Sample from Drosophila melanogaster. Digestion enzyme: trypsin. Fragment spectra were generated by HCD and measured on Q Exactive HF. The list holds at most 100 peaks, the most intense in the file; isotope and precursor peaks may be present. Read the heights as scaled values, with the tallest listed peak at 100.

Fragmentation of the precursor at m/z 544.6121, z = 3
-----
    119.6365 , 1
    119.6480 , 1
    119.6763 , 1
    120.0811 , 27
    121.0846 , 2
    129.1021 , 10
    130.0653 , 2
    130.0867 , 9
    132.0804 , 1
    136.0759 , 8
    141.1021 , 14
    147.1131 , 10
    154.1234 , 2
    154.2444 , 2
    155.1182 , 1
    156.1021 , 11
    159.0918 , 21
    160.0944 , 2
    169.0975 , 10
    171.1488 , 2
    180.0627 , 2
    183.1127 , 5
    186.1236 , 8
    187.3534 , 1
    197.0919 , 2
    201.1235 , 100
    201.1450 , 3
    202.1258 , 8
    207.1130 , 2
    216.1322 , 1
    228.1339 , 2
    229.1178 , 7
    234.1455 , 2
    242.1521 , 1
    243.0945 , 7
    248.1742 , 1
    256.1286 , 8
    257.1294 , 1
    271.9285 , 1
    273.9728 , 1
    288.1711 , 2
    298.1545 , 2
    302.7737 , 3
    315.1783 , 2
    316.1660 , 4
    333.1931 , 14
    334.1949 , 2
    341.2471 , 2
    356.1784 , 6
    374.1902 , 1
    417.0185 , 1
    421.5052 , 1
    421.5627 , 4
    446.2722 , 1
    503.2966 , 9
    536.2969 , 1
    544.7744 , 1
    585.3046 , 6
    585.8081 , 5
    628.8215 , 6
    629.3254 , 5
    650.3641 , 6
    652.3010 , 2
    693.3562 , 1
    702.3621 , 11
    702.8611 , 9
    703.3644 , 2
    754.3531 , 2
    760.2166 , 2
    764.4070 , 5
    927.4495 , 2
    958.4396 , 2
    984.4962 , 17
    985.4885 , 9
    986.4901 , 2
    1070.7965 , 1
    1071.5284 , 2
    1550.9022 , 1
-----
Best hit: DIFSK(cam)GYNFGLWK
Posterior probability: 75%
Precursor neutral mass: 1630.814 Da
Fragment annotation: a2 201.1235; immonium F 120.0811; immonium W 159.0918; y8 984.4962; y2 333.1931; y11^2 702.3621; y1-H2O 129.1021; y1 147.1131; y11^2 isotope 702.8611; y1-NH3 130.0867; y4 503.2966; immonium Y 136.0759; a2 isotope 202.1258; b2 229.1178; y10^2 628.8215; y9^2 585.3046; y5 650.3641; y9^2 isotope 585.8081; y10^2 isotope 629.3254; y6 764.4070; y2-NH3 316.1660; y2 isotope 334.1949; immonium F isotope 121.0846; y2-H2O 315.1783; y11^2 2nd isotope 703.3644; immonium W isotope 160.0944; y11-H2O^2 693.3562; y3 446.2722; y6-NH3^2 374.1902